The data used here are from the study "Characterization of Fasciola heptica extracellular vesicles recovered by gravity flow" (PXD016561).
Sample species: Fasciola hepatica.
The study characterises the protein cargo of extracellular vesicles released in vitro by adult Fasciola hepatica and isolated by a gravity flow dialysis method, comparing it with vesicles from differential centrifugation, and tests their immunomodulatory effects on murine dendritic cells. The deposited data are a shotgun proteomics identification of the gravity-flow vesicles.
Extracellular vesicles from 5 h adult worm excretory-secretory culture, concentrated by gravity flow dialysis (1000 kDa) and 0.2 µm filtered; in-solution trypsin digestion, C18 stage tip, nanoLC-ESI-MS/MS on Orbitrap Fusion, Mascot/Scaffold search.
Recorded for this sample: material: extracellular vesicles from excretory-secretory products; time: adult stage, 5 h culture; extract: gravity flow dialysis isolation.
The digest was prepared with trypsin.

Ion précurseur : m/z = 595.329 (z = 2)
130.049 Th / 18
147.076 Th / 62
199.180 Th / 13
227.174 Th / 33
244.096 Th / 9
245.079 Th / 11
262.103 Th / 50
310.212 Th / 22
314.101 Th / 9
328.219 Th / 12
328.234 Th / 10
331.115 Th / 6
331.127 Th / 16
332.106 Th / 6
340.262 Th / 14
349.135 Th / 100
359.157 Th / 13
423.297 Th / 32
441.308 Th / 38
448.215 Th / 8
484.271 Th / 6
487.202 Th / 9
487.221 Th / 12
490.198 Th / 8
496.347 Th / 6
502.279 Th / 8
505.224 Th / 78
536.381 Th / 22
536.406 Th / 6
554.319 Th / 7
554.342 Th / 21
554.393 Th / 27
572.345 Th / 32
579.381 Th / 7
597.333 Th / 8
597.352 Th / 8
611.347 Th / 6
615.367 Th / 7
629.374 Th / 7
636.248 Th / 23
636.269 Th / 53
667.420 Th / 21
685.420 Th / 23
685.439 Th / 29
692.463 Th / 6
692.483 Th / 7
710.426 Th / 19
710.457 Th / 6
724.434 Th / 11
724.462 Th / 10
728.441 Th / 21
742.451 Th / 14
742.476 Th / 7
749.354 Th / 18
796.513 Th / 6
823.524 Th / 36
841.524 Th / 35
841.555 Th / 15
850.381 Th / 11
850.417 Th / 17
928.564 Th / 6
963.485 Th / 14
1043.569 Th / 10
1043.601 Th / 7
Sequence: ILLTLMGVSDQ
Est. probability: 99%
Other candidates: none
Mods: none
Chemical formula: C52H92N12O17S
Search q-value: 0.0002
Organism: Fasciola hepatica
Stretches of unproven order: none
Ions assigned: [(147.076, "y1"), (262.103, "y2"), (349.135, "y3"), (505.224, "y5"), (636.269, "y6"), (749.354, "y7"), (850.381, "y8"), (963.485, "y9"), (227.174, "b2"), (340.262, "b3"), (441.308, "b4"), (554.393, "b5"), (685.439, "b6"), (742.451, "b7"), (841.524, "b8"), (928.564, "b9"), (1043.569, "b10"), (130.049, "y1-NH3"), (244.096, "y2-H2O"), (245.079, "y2-NH3"), (331.127, "y3-H2O"), (332.106, "y3-NH3"), (487.221, "y5-H2O"), (423.297, "b4-H2O"), (536.381, "b5-H2O"), (667.420, "b6-H2O"), (724.434, "b7-H2O"), (823.524, "b8-H2O"), (199.180, "a2"), (359.157, "internal-GVSD")]